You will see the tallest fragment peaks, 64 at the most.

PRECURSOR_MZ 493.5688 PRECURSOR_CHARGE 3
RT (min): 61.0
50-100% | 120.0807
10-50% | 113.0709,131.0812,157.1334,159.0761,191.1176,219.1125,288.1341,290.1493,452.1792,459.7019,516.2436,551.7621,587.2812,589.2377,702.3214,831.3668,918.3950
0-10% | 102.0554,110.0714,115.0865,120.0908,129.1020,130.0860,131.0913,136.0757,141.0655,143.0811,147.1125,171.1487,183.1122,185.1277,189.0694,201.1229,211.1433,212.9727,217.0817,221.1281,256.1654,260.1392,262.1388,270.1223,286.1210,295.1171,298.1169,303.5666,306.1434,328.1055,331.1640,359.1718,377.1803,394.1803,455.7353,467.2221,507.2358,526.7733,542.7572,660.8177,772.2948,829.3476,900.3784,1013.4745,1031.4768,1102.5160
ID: GTFAALSELH[Oxidation]C[Propionamide]DK, more likely than not
Neutral mass: 1477.685 Da
Peak annotations:
mz,ion
102.0554,Imm-E
110.0714,Imm-H
115.0865,int(AA-CO)
120.0807,Imm-F
129.1020,y(1)-H2O
130.0860,y(1)-NH3
131.0812,a(2)
141.0655,b(2)-H2O
143.0811,int(AA)
147.1125,y(1)
157.1334,int(AL-CO)
159.0761,b(2)
183.1122,int(LS-H2O)
185.1277,int(AL)
191.1176,int(FA-CO)
201.1229,int(LS)
217.0817,int(SE)
219.1125,int(FA)
256.1654,int(AAL)
262.1388,y(2)
286.1210,y(4)-H2O++
288.1341,b(3)-H2O
290.1493,int(FAA)
306.1434,b(3)
328.1055,int(H[Oxidation]C[Propionamide])
359.1718,b(4)-H2O
377.1803,b(4)
459.7019,y(7)++
507.2358,y(8)-H2O++
516.2436,y(8)++
542.7572,y(9)-H2O++
551.7621,y(9)++
587.2812,y(10)++
589.2377,y(4)
660.8177,y(11)++
702.3214,y(5)
831.3668,y(6)
900.3784,y(7)-H2O
918.3950,y(7)
1013.4745,y(8)-H2O
1031.4768,y(8)
1102.5160,y(9)

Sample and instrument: Origin (species): Bos taurus. Digestion: trypsin. The instrument used was Q Exactive HF.